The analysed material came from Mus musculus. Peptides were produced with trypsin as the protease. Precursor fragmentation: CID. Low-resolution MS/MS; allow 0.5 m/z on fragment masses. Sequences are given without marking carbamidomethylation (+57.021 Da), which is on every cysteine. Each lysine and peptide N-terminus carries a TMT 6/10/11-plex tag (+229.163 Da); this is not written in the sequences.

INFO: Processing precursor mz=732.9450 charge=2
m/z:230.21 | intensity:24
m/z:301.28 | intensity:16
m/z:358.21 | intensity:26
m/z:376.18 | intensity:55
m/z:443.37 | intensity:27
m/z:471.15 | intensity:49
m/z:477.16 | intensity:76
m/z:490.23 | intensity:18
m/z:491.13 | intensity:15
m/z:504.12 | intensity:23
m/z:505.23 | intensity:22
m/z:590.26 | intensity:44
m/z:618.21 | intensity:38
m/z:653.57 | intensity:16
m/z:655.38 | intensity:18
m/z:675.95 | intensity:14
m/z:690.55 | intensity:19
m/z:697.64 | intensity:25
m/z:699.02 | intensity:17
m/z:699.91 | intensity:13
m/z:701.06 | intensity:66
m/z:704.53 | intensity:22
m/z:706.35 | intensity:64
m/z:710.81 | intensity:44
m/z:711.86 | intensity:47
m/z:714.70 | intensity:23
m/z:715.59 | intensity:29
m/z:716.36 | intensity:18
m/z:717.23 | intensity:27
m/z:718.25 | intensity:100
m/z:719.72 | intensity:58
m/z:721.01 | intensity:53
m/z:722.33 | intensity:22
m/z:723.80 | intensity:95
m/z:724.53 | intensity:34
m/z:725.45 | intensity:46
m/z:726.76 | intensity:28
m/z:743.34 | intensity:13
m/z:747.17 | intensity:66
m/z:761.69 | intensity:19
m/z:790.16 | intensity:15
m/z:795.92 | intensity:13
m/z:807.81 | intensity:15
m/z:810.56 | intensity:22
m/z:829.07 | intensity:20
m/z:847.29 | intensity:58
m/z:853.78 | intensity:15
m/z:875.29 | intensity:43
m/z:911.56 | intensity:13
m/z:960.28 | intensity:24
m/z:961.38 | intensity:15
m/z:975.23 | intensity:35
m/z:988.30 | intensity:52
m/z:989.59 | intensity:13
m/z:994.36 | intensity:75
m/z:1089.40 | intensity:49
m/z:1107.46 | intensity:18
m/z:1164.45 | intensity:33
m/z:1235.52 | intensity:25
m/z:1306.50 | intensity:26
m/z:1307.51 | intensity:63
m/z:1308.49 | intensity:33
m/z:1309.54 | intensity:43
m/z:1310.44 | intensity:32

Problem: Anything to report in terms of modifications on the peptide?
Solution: Negative.

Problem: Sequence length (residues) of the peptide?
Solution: Its length is 9 residues.

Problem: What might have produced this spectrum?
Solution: AGLFEQITK
Posterior probability: 0.99

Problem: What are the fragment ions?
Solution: y1 = 376.18; y2 = 477.16; y3 = 590.26; y4 = 718.25; y5 = 847.29; y6 = 994.36; y7 = 1107.46; y8 = 1164.45; b3 = 471.15; b4 = 618.21; b5 = 747.17; b6 = 875.29; b7 = 988.30; b8 = 1089.40; b2 or y1-H2O = 358.21; precursor-H2O++ = 723.80

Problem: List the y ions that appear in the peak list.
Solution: y1, y2, y3, y4, y5, y6, y7 and y8.

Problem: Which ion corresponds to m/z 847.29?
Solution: At m/z 847.29 the ion is y5, which denotes the last 5 residues (EQITK), charge 1+.

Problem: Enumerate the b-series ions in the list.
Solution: b3, b4, b5, b6, b7 and b8.

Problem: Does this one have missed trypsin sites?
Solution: No site was missed.